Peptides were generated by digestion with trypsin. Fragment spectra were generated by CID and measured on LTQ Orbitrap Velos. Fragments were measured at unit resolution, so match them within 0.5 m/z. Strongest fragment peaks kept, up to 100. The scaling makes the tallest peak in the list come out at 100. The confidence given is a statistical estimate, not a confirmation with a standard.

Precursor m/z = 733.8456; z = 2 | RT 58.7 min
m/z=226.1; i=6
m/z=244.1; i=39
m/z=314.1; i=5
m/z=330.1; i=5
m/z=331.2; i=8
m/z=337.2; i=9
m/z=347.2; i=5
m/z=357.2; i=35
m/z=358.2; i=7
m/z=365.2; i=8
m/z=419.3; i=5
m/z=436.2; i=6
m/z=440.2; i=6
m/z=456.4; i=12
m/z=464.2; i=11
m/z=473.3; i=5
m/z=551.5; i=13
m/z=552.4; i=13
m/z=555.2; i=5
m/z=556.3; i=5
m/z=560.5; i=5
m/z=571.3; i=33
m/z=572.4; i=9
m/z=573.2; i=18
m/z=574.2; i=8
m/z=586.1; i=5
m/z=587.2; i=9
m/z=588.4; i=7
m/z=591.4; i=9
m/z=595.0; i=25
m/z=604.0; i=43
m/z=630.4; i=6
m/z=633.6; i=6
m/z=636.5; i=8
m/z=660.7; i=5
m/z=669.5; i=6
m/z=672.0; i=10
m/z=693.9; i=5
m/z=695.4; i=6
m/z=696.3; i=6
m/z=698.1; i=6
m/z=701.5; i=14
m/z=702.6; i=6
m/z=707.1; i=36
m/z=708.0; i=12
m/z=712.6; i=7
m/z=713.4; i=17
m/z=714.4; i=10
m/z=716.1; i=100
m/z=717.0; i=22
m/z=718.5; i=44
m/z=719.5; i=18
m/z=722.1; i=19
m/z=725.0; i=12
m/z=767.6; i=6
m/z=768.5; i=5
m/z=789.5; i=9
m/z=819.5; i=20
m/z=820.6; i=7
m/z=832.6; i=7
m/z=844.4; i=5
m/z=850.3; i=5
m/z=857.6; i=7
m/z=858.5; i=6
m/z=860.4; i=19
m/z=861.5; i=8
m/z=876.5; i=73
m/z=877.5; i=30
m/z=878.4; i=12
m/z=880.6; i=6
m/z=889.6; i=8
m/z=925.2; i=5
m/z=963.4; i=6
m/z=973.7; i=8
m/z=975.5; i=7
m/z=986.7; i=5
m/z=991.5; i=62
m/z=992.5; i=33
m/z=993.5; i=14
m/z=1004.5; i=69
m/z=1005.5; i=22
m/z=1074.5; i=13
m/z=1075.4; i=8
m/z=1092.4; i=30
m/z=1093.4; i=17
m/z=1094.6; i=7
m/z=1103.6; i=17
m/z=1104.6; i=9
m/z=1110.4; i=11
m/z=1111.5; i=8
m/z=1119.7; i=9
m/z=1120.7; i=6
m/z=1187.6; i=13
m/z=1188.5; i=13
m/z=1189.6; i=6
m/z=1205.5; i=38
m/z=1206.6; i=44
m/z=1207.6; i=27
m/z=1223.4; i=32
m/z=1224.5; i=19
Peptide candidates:
- EMSQDGTFDVLPK - 99%
Molecular formula: C63H99N15O23S | Theoretical neutral mass: 1465.6759 Da | Precursor error: +0.5 ppm | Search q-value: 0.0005 | Residues the ladder does not order: P12-K13
Fragment assignments: 226.1 -> y2-H2O; 244.1 -> y2; 330.1 -> b3-H2O; 357.2 -> y3; 358.2 -> y3+i; 456.4 -> y4; 571.3 -> y5; 572.4 -> y5+i; 573.2 -> b5-H2O; 604.0 -> y11^2; 630.4 -> b6-H2O; 669.5 -> y12^2; 718.5 -> y6; 719.5 -> y6+i; 725.0 -> precursor-H2O^2; 819.5 -> y7; 820.6 -> y7+i; 876.5 -> y8; 877.5 -> y8+i; 991.5 -> y9; 992.5 -> y9+i; 1092.4 -> b10-H2O; 1110.4 -> b10; 1111.5 -> b10+i; 1119.7 -> y10; 1120.7 -> y10+i; 1205.5 -> b11-H2O; 1206.6 -> y11; 1207.6 -> y11+i; 1223.4 -> b11; 1224.5 -> b11+i